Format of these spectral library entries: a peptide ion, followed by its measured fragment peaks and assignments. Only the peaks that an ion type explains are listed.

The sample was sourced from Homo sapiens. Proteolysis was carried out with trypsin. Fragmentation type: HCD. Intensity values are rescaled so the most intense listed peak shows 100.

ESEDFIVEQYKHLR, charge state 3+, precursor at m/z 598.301
120.081 / 24% Imm-F; 136.076 / 4% Imm-Y; 175.119 / 16% y1; 185.165 / 11% internal IV-28; 189.087 / 11% a2; 199.071 / 25% b2-18; 201.123 / 7% internal VE-28; 213.159 / 3% internal IV;
217.081 / 8% b2; 227.066 / 6% internal ED-18; 229.118 / 8% internal VE; 233.164 / 13% internal FI-28; 235.107 / 11% internal DF-28; 240.098 / 3% internal EQ-18; 245.076 / 17% internal ED; 258.107 / 3% internal EQ;
261.159 / 7% internal FI; 263.102 / 13% internal DF; 288.202 / 12% y2; 292.165 / 3% internal YK; 328.113 / 14% b3-18; 332.109 / 4% internal SED; 342.201 / 1% internal IVE; 357.177 / 7% internal VEQ;
358.714 / 2% y5^2; 360.227 / 2% internal FIV; 374.135 / 2% internal EDF-18; 376.188 / 8% internal DFI; 392.145 / 6% internal EDF; 408.235 / 2% y3-17; 414.232 / 15% y6-17^2; 422.743 / 8% y6^2;
425.261 / 36% y3; 443.140 / 44% b4-18; 478.259 / 24% y7-18^2; 479.179 / 1% internal SEDF; 487.265 / 35% y7^2; 505.230 / 1% internal EDFI; 528.286 / 3% y8-17^2; 536.798 / 100% y8^2;
553.356 / 21% y4; 584.336 / 1% y9-18^2; 584.827 / 4% y9-17^2; 590.208 / 7% b5-18; 593.341 / 70% y9^2; 666.875 / 35% y10^2; 703.292 / 1% b6-18; 715.380 / 3% y11-18^2;
715.880 / 3% y11-17^2; 716.420 / 28% y5; 724.387 / 31% y11^2; 779.906 / 7% y12-18^2; 788.909 / 15% y12^2; 827.448 / 3% y6-17; 832.428 / 9% y13^2; 844.476 / 30% y6;
955.506 / 2% y7-18; 973.520 / 46% y7; 1072.590 / 30% y8; 1185.673 / 4% y9
Conf.: 99%

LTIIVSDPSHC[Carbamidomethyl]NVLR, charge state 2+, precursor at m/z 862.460
110.072 / 21% Imm-H; 133.044 / 2% Imm-C(cam); 175.119 / 15% y1; 185.092 / 2% internal PS; 185.165 / 4% internal IV-28; 187.144 / 3% a2; 197.129 / 7% b2-18; 199.181 / 9% internal II-28;
213.160 / 3% internal IV; 215.139 / 15% b2; 227.175 / 4% internal II; 310.213 / 50% b3-18; 328.223 / 22% b3; 413.312 / 8% a4; 427.292 / 3% internal TIIV; 441.307 / 14% b4;
491.748 / 11% y8^2; 592.776 / 3% y10^2; 642.312 / 13% y11^2; 661.344 / 9% y5; 698.853 / 15% y12^2; 755.395 / 4% y13^2; 798.405 / 3% y6; 805.920 / 5% y14^2;
853.953 / 2% precursor-17^2; 982.489 / 100% y8; 1097.518 / 11% y9; 1184.549 / 40% y10; 1283.613 / 31% y11; 1396.699 / 14% y12
Conf.: 99%

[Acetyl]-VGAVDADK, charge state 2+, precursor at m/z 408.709
114.091 / 100% a1; 129.102 / 28% y1-18; 130.086 / 23% y1-17; 147.113 / 31% y1; 171.113 / 17% a2; 181.097 / 14% b2-18; 199.108 / 35% b2; 262.140 / 16% y2;
270.145 / 16% b3; 333.178 / 21% y3; 448.204 / 33% y4; 547.273 / 28% y5; 618.310 / 35% y6; 675.331 / 62% y7
Conf.: 99%

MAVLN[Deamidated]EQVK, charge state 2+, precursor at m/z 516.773
129.102 / 5% y1-18; 130.086 / 4% y1-17; 143.118 / 5% internal AV-28; 147.113 / 5% y1; 171.113 / 4% internal AV; 175.090 / 67% a2; 185.165 / 12% internal VL-28; 200.139 / 1% internal QV-28;
203.085 / 100% b2; 213.159 / 5% internal VL; 217.082 / 2% internal N[Deamidated]E-28; 228.135 / 2% internal QV; 245.077 / 4% internal N[Deamidated]E; 246.181 / 6% y2; 274.158 / 1% a3; 302.153 / 38% b3;
355.122 / 1% internal N[Deamidated]EQ-18; 356.229 / 7% y3-18; 357.176 / 1% internal EQV; 357.213 / 11% y3-17; 366.198 / 1% y6^2; 373.135 / 16% internal N[Deamidated]EQ; 374.239 / 8% y3; 472.203 / 14% internal N[Deamidated]EQV;
485.272 / 7% y4-18; 486.219 / 5% internal LN[Deamidated]EQ; 503.282 / 38% y4; 600.300 / 1% y5-18; 601.284 / 6% y5-17; 618.309 / 96% y5; 714.368 / 1% y6-17; 731.392 / 94% y6;
830.462 / 52% y7; 883.489 / 1% y8-18; 901.497 / 30% y8
Conf.: 99%

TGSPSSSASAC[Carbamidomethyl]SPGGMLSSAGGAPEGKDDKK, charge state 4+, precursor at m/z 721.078
104.053 / 3% Imm-M; 129.102 / 6% y1-18; 133.043 / 19% Imm-C(cam); 147.113 / 10% y1; 159.077 / 20% b2; 185.092 / 4% internal SP; 212.103 / 5% internal PGG; 228.098 / 6% b3-18;
242.114 / 3% internal GSP; 246.109 / 14% b3; 248.070 / 4% internal C[Carbamidomethyl]S; 275.208 / 25% y2; 343.143 / 5% internal PGGM; 390.236 / 5% y3; 430.191 / 5% b5; 456.227 / 4% internal PGGML;
458.739 / 12% y8^2; 499.213 / 5% b6-18; 517.222 / 3% b6; 601.297 / 65% y19^3; 630.307 / 17% y13^2; 657.280 / 6% b8-18; 673.829 / 25% y14^2; 690.379 / 4% y6;
730.368 / 17% y15^2; 744.309 / 17% b9-18; 815.360 / 11% b10-18; 824.398 / 11% y17^2; 852.922 / 19% y18^2; 879.398 / 5% y28^3; 892.437 / 5% y19-18^2; 892.924 / 5% y19-17^2;
901.441 / 100% y19^2; 916.476 / 21% y8; 944.957 / 26% y20^2; 993.391 / 4% b11; 1024.973 / 10% y21^2; 1101.544 / 4% y11
Conf.: 99%